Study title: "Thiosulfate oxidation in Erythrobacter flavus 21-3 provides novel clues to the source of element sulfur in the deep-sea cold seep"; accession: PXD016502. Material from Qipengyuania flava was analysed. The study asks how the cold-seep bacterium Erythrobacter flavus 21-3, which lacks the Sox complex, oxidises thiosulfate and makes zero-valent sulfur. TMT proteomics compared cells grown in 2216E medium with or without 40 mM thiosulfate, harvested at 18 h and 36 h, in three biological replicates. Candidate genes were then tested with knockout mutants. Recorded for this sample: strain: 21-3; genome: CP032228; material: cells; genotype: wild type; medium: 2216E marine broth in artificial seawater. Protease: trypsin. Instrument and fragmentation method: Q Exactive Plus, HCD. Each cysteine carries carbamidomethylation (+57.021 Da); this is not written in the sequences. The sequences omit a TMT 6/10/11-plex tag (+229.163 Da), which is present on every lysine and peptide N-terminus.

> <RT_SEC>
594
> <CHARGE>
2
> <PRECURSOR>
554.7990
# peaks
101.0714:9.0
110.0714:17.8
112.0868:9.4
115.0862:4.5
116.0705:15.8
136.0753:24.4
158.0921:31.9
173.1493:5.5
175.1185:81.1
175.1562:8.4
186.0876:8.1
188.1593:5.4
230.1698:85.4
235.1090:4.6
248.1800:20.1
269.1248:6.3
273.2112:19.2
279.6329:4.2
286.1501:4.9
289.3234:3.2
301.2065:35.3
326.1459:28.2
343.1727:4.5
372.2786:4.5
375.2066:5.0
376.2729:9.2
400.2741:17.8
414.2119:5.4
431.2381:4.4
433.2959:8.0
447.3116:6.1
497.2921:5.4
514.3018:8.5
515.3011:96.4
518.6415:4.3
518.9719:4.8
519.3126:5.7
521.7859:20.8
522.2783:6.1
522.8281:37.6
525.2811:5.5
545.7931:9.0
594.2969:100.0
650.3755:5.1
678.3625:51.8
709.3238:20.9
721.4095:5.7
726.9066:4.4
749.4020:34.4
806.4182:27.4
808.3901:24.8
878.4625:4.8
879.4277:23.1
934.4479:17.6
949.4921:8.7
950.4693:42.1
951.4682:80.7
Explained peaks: 101.0714 [imm. Q], 112.0868 [imm. R-NH3], 136.0753 [imm. Y], 158.0921 [y1-NH3], 175.1185 [y1], 186.0876 [int GQ], 230.1698 [tag ion], 235.1090 [int YA], 273.2112 [a1], 286.1501 [y2-NH3], 301.2065 [b1], 343.1727 [y3-NH3], 372.2786 [a2], 400.2741 [b2], 414.2119 [y4-NH3], 431.2381 [y4], 497.2921 [b3-H2O], 515.3011 [b3], 545.7931 [p-H2O^2], 594.2969 [y5], 678.3625 [b4], 709.3238 [y6], 721.4095 [a5], 749.4020 [b5], 806.4182 [b6], 808.3901 [y7]
Likeliest peptide: AVDYAGQR
Probability: 0.99
Modified residues: only the fixed ones | Monoisotopic mass: 1107.5876 Da | Precursor mass error: -3.7 ppm | Cleavages seen: 7 of 7 | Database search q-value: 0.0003